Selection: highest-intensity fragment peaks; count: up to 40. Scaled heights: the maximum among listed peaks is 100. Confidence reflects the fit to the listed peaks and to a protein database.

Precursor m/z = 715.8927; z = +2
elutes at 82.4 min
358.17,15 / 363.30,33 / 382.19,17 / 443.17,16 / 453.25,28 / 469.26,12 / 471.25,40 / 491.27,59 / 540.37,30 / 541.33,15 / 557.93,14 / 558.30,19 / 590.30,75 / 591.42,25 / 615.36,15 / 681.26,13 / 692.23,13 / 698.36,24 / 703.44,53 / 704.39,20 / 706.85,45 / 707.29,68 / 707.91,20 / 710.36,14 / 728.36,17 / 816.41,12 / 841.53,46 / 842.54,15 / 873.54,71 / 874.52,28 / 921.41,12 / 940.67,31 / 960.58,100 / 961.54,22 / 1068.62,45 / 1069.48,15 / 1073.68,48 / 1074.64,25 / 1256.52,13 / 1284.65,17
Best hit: AGASALSGLIVQSEK
Reliability: firm, 99%
Alternative assignments: none
Theoretical neutral mass: 1429.7777 Da
Matched intensity: 82%
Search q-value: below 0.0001
From protein: Uncharacterized protein (AB1Y20_012491, A0AB34IKF9)
Position in protein: 255-269
Protein's organism: Prymnesium parvum
Stretches of unproven order: A1-A5, S13-E14
Fragment annotation:
358.17,15 <b5> / 363.30,33 <y3> / 382.19,17 <?> / 443.17,16 <?> / 453.25,28 <b6-18> / 469.26,12 <?> / 471.25,40 <b6> / 491.27,59 <y4> / 540.37,30 <b7-18> / 541.33,15 <?> / 557.93,14 <?> / 558.30,19 <b7> / 590.30,75 <y5> / 591.42,25 <y5 iso1> / 615.36,15 <b8> / 681.26,13 <?> / 692.23,13 <?> / 698.36,24 <?> / 703.44,53 <y6> / 704.39,20 <y6 iso1> / 706.85,45 <?> / 707.29,68 <precursor-18^2+> / 707.91,20 <?> / 710.36,14 <b9-18> / 728.36,17 <b9> / 816.41,12 <y7> / 841.53,46 <b10> / 842.54,15 <b10 iso1> / 873.54,71 <y8> / 874.52,28 <y8 iso1> / 921.41,12 <?> / 940.67,31 <b11> / 960.58,100 <y9> / 961.54,22 <y9 iso1> / 1068.62,45 <b12> / 1069.48,15 <b12 iso1> / 1073.68,48 <y10> / 1074.64,25 <y10 iso1> / 1256.52,13 <?> / 1284.65,17 <b14>

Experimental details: This one is from Prymnesium parvum. Experimental condition: strain: 12B1; material: lyophilized cell pellet; extract: tryptic peptides (urea/SDS lysate). Protease for the digest: trypsin. Note that the data were acquired on Orbitrap Fusion with CID fragmentation. Fragments were measured at unit resolution, so match them within 0.5 m/z.